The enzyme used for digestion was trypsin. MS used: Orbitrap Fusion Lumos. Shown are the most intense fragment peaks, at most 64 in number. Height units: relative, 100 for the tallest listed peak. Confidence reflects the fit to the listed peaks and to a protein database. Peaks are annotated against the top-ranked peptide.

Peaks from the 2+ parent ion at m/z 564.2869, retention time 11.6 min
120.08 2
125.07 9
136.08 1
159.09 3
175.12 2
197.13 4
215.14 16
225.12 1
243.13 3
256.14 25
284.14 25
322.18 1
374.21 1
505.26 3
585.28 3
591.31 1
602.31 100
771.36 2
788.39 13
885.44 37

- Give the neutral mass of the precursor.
  The neutral mass is 1126.559 Da, from (m/z − 1.00728) × 2.

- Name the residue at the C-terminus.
  Residue: arginine (R).

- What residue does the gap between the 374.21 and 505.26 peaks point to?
  The residue mass of methionine (M) is 131.04, which matches the gap of 131.05.

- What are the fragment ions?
  175.12: y1, 374.21: y3, 505.26: y4, 602.31: y5, 788.39: y6, 885.44: y7, 243.13: b2, 585.28: y5-NH3, 771.36: y6-NH3, 225.12: b2-H2O, 322.18: b3-H2O, 215.14: a2, 256.14: internal-PW-CO, 284.14: internal-PW, 159.09: imm W

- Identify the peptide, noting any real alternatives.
  ELPWPMQAR (prob. 0.99)

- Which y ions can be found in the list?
  y1, y3, y4, y5, y6 and y7.

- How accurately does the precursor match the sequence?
  Error -0.1 ppm vs. calculated m/z 564.2870.

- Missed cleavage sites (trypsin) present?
  No.